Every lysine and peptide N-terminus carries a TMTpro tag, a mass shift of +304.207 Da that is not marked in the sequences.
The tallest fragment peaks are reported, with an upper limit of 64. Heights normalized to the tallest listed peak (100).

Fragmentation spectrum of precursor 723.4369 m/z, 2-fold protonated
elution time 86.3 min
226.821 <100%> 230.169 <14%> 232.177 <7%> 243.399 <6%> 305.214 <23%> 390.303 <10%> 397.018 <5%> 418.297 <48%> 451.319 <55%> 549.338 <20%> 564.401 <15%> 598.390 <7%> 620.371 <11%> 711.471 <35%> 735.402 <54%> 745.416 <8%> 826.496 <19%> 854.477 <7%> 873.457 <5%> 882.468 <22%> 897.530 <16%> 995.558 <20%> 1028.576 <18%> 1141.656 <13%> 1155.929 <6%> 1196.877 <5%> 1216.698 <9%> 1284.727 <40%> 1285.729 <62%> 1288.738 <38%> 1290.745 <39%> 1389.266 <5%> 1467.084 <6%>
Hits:
1. LMADFLK | 99%
Molecular formula: C55[13C]14H114N10[15N]4O16S
Calculated monoisotopic mass: 1444.8609 Da
Matched intensity: 50%
Bond coverage: 6 of 6
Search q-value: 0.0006
Protein: Porin (Bd0459, Q6MQK7)
Residues whose order the peaks leave open: none
Explained peaks:
- y1, 451.319
- y2, 564.401
- y3, 711.471
- y4, 826.496
- y5, 897.530
- y6, 1028.576
- b1, 418.297
- b2, 549.338
- b3, 620.371
- b4, 735.402
- b5, 882.468
- b6, 995.558
- a1, 390.303
- a5, 854.477
- intact tag, 305.214

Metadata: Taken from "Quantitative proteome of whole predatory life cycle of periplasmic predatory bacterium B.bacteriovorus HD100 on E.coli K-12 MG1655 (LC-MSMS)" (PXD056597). Derived from Bdellovibrio bacteriovorus HD100. Digestion of the proteins employed trypsin. The peptides were measured on Orbitrap Fusion Lumos.